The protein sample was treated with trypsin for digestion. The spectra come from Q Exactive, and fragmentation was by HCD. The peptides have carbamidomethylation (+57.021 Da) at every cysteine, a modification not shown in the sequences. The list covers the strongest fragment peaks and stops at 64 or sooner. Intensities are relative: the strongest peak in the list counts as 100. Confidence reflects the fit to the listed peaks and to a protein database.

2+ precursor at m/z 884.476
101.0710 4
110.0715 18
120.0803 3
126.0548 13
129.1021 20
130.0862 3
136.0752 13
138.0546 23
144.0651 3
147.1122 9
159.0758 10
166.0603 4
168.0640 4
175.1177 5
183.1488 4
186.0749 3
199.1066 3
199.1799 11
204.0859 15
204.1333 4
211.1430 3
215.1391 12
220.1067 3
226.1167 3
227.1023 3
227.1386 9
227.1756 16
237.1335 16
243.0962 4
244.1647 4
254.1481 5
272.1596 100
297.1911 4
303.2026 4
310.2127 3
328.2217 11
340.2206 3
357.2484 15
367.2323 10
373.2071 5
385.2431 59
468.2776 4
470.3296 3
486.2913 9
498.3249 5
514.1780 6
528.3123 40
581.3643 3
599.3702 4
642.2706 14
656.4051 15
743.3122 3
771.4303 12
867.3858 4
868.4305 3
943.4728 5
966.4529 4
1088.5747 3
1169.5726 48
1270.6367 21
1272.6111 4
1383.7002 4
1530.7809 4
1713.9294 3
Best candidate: SAILITPEGDDKPGAVGK (confidence 99%)
Molecular formula: C77H130N20O27 | Monoisotopic mass: 1766.9414 Da | Cleavages seen: 12 of 17 | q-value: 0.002 | Measured neutral mass: 1766.937 Da
Assignments: y1-H2O = 129.10, y1-NH3 = 130.09, y1 = 147.11, b2 = 159.08, TP internal = 199.11, IL-CO internal = 199.18, y2 = 204.13, IT internal = 215.14, PGA internal = 226.12, PE internal = 227.10, IL internal = 227.18, a3 = 244.16, b3-H2O = 254.15, b3 = 272.16, y3 = 303.20, LIT-H2O internal = 310.21, LIT internal = 328.22, a4 = 357.25, b4-H2O = 367.23, b4 = 385.24, a5 = 470.33, b5 = 498.32, PEGDD internal = 514.18, y6 = 528.31, b6-H2O = 581.36, b6 = 599.37, PEGDDK internal = 642.27, y7 = 656.41, y8 = 771.43, y10 = 943.47, y12 = 1169.57, y14 = 1383.70